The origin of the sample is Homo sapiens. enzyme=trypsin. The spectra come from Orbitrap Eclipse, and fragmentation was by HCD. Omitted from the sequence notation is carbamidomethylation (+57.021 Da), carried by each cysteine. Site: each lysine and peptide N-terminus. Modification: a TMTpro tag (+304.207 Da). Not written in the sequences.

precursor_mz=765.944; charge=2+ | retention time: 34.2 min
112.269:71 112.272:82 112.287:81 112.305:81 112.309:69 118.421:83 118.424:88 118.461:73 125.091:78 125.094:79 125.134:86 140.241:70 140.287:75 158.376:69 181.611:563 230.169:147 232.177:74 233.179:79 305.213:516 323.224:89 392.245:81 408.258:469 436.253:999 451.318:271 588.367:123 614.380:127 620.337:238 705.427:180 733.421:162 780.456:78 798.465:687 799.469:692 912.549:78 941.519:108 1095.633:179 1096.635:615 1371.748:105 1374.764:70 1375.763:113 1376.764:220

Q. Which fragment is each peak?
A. 451.318 [y1 +K], 614.380 [y2 +Y], 798.465 [y4 +PS], 1095.633 [y7 +PSL], 436.253 [b1 +M], 620.337 [b3 +PS], 733.421 [b4 +L], 780.456 [y4-18], 408.258 [a1], 705.427 [a4], 305.213 [intact tag], 799.469 [y4 iso1]

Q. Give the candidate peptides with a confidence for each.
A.
1. MPSLPSYK - very strong

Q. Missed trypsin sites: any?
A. Zero.

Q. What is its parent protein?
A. Transketolase (TKT, P29401), residues 303 to 310.